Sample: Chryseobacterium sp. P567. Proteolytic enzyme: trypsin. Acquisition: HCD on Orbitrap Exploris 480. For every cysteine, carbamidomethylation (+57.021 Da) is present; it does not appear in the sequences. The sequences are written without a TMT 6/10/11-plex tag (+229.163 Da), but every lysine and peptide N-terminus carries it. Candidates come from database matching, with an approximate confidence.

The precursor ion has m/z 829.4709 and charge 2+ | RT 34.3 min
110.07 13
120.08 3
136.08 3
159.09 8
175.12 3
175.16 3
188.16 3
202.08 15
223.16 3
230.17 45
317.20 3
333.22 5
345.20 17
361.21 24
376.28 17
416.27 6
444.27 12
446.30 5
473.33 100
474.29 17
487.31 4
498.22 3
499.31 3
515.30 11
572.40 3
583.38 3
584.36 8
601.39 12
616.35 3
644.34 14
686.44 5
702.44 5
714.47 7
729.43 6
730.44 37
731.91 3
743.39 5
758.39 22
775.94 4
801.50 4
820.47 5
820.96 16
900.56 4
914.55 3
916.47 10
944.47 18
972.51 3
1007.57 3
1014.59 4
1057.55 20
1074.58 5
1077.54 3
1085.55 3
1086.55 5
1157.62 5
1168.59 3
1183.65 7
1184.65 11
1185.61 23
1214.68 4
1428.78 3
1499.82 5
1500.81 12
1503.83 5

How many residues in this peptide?
10 residues.

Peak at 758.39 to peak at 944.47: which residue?
Delta = 186.08; match: tryptophan (W) (residue mass 186.08).

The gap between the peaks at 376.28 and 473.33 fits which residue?
It works out to 97.05, which fits proline (P) (residue mass 97.05).

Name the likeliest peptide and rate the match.
DVAENWLQPK (near certain)

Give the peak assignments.
| m/z | ion |
|---|---|
| 376.28 | y(1) |
| 473.33 | y(2) |
| 601.39 | y(3) |
| 714.47 | y(4) |
| 900.56 | y(5) |
| 1014.59 | y(6) |
| 1214.68 | y(8) |
| 345.20 | b(1) |
| 444.27 | b(2) |
| 515.30 | b(3) |
| 644.34 | b(4) |
| 758.39 | b(5) |
| 944.47 | b(6) |
| 1057.55 | b(7) |
| 1185.61 | b(8) |
| 583.38 | y(3)-18 |
| 584.36 | y(3)-17 |
| 1168.59 | b(8)-17 |
| 317.20 | a(1) |
| 416.27 | a(2) |
| 487.31 | a(3) |
| 616.35 | a(4) |
| 916.47 | a(6) |
| 1157.62 | a(8) |
| 820.47 | parent-18(2+) |
| 820.96 | parent-17(2+) |
| 159.09 | immonium W |
| 230.17 | intact tag |

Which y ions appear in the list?
y1, y2, y3, y4, y5, y6 and y8.